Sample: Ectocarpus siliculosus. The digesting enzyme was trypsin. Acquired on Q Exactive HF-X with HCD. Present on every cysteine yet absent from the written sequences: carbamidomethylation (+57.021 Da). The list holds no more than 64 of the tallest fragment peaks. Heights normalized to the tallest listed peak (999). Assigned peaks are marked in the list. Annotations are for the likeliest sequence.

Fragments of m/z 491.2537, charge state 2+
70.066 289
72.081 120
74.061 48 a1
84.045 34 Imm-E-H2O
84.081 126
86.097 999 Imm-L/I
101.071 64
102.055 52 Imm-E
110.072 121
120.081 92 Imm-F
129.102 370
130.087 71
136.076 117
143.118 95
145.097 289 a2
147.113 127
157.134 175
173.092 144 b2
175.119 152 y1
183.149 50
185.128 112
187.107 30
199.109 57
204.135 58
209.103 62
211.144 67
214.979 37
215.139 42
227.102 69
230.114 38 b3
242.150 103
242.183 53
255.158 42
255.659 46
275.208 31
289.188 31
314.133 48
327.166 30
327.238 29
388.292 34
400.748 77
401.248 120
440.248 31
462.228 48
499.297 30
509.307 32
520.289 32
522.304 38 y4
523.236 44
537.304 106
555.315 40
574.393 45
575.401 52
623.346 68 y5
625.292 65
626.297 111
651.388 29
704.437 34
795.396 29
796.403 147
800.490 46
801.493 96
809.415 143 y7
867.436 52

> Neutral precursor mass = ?
980.493 Da, found by subtracting 1.00728 from the m/z and multiplying the difference by 2.

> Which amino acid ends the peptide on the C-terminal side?
Arginine (R)

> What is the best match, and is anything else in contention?
TAGETSFLR
Conf.: 0.99
Another precursor seems to contribute: ESKPIIPESVLKK, 3+, precursor 489.96. Ions: 147.11 y1, 275.21 y2, 388.29 y3, 555.32 b5, 574.39 y5, 800.49 y7